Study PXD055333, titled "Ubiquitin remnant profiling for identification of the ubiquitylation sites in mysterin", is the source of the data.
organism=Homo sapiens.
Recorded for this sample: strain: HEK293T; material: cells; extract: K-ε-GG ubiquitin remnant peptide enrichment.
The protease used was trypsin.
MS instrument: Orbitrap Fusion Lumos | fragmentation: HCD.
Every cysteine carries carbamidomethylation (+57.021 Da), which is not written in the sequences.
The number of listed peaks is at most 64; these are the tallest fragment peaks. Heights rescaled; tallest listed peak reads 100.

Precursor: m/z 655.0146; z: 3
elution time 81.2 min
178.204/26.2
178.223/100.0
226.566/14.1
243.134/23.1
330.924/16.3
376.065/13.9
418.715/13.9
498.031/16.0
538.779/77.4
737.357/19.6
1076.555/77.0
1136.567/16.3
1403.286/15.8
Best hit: IELFADVVPK[GG]TAENFR
P(correct): 60%
Alternative assignments: none of these (prob. 40%)
Neutral mass: 1962.022 Da
Fragment annotation:
ion	m/z
y6	737.36
y8	1076.56
y8^2	538.78
b2	243.13